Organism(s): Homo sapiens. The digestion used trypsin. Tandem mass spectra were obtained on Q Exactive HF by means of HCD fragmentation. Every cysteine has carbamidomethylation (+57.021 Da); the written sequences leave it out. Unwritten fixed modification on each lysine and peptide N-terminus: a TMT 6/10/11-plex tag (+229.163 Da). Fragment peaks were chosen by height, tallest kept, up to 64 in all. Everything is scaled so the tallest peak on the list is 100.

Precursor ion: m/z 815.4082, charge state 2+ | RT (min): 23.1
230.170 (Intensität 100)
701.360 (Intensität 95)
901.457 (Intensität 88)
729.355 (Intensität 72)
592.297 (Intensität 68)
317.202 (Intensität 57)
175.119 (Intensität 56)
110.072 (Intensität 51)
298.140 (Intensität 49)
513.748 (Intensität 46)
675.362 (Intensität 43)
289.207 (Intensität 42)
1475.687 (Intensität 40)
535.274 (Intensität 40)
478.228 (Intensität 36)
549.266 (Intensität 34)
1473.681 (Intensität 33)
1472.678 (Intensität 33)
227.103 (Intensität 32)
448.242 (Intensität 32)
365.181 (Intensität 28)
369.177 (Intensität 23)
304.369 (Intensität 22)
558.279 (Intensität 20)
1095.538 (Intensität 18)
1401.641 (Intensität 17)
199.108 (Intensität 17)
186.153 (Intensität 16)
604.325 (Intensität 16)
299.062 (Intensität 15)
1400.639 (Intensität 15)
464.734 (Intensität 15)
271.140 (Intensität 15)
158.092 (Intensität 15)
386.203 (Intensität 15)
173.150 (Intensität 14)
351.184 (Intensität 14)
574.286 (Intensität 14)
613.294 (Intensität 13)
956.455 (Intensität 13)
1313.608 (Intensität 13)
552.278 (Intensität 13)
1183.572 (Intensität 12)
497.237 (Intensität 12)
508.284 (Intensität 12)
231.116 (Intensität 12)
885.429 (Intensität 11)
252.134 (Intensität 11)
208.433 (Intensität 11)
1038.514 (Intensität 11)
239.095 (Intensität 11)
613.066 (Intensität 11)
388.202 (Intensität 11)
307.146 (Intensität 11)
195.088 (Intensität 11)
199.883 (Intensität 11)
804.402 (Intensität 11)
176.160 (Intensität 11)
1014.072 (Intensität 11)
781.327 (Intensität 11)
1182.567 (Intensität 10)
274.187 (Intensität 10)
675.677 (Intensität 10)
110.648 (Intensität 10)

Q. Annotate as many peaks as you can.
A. 175.119 [y1+ +R], 274.187 [y2+ +V], 604.325 [y5+ +AQM], 675.362 [y6+ +A], 804.402 [y7+ +E], 901.457 [y8+ +P], 1038.514 [y9+ +H], 1095.538 [y10+ +G], 1182.567 [y11+ +S], 1313.608 [y12+ +M], 317.202 [b1+ +S], 448.242 [b2+ +M], 535.274 [b3+ +S], 592.297 [b4+ +G], 729.355 [b5+ +H], 478.228 [b7++ +PE], 513.748 [b8++ +A], 549.266 [b9++ +A], 613.294 [b10++ +Q], 158.092 [y1-NH3+], 388.202 [y3-NH3+], 574.286 [b4-H2O+], 289.207 [a1+], 701.360 [a5+], 195.088 [internal GH], 199.108 [internal PE-CO], 227.103 [internal PE], 231.116 [internal MV], 271.140 [internal AAQ], 298.140 [internal PEA], 369.177 [internal PEAA], 497.237 [internal PEAAQ], 110.072 [imm H], 230.170 [cleaved tag], 1183.572 [y11+ 13C]

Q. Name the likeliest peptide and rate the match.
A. {"SMSGHPEAAQMVR": "confident, 99%"}

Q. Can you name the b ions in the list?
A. b1, b2, b3, b4, b5, b7, b8, b9 and b10.

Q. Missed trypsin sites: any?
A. Zero missed sites.